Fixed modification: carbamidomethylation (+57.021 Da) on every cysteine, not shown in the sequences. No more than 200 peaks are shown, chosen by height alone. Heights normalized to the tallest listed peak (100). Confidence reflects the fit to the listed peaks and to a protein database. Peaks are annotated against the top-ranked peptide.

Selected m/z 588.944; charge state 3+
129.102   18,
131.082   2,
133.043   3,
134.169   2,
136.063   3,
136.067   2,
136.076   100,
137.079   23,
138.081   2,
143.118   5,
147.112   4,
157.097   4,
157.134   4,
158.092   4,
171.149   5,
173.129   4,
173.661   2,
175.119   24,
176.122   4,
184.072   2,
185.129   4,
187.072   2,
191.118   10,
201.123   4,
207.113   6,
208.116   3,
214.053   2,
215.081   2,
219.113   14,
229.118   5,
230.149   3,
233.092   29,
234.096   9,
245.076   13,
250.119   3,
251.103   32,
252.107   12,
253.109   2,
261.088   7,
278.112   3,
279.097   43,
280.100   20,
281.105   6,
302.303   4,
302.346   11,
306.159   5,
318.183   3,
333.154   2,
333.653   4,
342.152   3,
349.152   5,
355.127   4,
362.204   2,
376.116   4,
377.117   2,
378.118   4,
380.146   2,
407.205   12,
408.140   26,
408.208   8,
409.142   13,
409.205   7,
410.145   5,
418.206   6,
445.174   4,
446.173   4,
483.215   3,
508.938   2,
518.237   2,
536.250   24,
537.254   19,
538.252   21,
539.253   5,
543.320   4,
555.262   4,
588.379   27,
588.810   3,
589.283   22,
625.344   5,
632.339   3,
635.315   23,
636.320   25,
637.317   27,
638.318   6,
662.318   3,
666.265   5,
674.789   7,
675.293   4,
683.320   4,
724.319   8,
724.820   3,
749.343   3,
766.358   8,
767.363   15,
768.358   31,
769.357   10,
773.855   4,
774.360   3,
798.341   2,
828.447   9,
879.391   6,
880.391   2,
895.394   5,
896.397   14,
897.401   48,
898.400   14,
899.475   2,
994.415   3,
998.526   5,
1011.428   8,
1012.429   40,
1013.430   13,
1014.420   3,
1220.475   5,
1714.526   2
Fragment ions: 175.119 is y1+ | 418.206 is y3+ | 555.262 is y4+ | 683.320 is y5+ | 798.341 is y6+ | 1220.475 is y9+ | 674.789 is y10++ | 724.319 is y11++ | 483.215 is y11+++ | 773.855 is y12++ | 219.113 is b2+ | 318.183 is b3+ | 158.092 is y1-NH3+ | 537.254 is y4-H2O+ | 333.653 is y5-NH3++ | 191.118 is a2+ | 133.043 is C(cam) immonium | 176.122 is y1+ isotope | 675.293 is y10++ isotope | 724.820 is y11++ isotope | 774.360 is y12++ isotope
Suggested sequence: FAVVKDCFDQHQDR
Estimated probability: 90%
Runners-up: -
Mods: only the fixed ones | Theoretical neutral mass: 1763.8050 Da | Explained intensity: 13% | Protein: Arginine deiminase (QR46_0147, A0A132P0G3) | Residues: 265-278 | Neutral mass: 1763.810 Da

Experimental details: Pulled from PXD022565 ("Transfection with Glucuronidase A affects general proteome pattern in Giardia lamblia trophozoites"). Sample origin: Giardia duodenalis assemblage B. Sample details: strain: WBC6; material: trophozoites; genotype: wild type (untransfected); medium: modified TYI-S-33. Digested with trypsin. Mass spectrometer: Q Exactive HF. Fragmentation method: HCD.